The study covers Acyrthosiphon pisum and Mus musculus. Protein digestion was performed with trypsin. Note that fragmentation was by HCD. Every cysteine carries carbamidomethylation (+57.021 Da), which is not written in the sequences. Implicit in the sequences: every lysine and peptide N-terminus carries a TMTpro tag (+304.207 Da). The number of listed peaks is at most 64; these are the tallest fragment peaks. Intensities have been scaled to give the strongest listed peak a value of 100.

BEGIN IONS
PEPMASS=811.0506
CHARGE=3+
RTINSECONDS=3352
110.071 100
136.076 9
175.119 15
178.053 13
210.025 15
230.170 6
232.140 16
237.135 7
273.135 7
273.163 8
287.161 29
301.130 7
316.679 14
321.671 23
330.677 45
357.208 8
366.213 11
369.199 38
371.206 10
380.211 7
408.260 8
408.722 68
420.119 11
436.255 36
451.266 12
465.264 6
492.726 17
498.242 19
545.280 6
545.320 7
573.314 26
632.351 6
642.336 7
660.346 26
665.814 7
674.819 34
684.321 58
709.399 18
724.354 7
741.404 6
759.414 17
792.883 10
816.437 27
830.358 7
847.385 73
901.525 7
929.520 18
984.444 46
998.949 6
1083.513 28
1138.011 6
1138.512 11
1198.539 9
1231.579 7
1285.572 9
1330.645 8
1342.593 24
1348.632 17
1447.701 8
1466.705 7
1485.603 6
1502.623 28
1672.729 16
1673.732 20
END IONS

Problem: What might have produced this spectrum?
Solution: MHSVGICGSDVHYWEHGR [confident]

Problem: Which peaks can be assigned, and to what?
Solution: 110.071 = Imm-H; 847.385 = y6; 408.722 = b5(2+); 684.321 = y5; 984.444 = y7; 330.677 = b3(2+); 369.199 = y3; 436.255 = b1; 674.819 = b10(2+); 287.161 = b2(2+); 1083.513 = y8; 1502.623 = y12; 816.437 = b5; 660.346 = b3; 573.314 = b2; 1342.593 = y11; 321.671 = b3-H2O(2+); 1673.732 = y14 13C; 498.242 = y4; 929.520 = b6; 759.414 = b4; 1348.632 = b10; 492.726 = y7(2+); 232.140 = y2; 1672.729 = y14; 175.119 = y1; 420.119 = CGSD internal; 371.206 = b4-H2O(2+); 792.883 = b12(2+); 136.076 = Imm-Y; 1198.539 = y9; 1285.572 = y10; 1447.701 = b11; 408.260 = a1; 545.320 = a2; 380.211 = b4(2+); 301.130 = HY internal; 724.354 = b11(2+); 830.358 = y6-NH3; 237.135 = VH internal; 665.814 = b10-H2O(2+); 273.135 = HY-CO internal; 642.336 = b3-H2O; 901.525 = a6; 632.351 = a3; 1485.603 = y12-NH3; 545.280 = b7(2+); 465.264 = b6(2+); 741.404 = b4-H2O

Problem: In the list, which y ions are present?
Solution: y1, y2, y3, y4, y5, y6, y7, y8, y9, y10, y11, y12 and y14.

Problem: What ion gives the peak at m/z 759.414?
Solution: That peak, m/z 759.414, is b4: the first 4 residues (MHSV), charge 1+.

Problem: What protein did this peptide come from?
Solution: Sorbitol dehydrogenase (Sord, Q64442, Mus musculus), residues 39 to 56.